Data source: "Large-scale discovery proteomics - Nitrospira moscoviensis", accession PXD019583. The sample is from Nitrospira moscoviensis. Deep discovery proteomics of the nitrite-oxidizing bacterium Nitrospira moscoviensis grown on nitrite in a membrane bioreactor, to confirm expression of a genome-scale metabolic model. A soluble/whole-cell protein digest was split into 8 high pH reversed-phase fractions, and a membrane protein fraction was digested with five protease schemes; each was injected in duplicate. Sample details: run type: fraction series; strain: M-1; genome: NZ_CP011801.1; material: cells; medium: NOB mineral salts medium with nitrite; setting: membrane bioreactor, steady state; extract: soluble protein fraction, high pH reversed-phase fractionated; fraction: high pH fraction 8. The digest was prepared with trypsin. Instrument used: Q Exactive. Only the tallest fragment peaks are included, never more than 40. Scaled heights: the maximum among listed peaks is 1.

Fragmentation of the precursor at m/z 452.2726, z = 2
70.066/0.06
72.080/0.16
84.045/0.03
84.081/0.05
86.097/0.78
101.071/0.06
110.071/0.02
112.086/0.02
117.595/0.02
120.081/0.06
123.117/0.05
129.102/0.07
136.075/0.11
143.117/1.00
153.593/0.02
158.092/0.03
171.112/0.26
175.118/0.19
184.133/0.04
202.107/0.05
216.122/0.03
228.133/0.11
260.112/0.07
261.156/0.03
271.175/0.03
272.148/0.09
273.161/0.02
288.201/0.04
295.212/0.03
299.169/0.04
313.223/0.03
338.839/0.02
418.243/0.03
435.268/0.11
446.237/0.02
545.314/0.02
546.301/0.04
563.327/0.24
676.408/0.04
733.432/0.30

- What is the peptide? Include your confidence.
  1) GLGIQFLR (confidence 99%)

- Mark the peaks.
  a(2) at 143.117, imm. L/I at 86.097, y(6) at 733.432, b(2) at 171.112, y(4) at 563.327, y(1) at 175.118, b(3) at 228.133, y(3) at 435.268, imm. F at 120.081, imm. Q at 101.071, int GIQ at 299.169, y(4)-17 at 546.301, y(2) at 288.201, y(5) at 676.408, y(3)-17 at 418.243, imm. Q-17 at 84.045, y(2)-17 at 271.175, y(1)-17 at 158.092, int GIQF at 446.237, y(4)-18 at 545.314, imm. R-17 at 112.086

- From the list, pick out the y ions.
  y1, y2, y3, y4, y5 and y6.

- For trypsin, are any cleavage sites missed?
  No missed sites.

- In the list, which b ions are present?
  b2 and b3.

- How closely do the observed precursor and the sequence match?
  From the calculated m/z, 452.2742, an error of -3.5 ppm follows.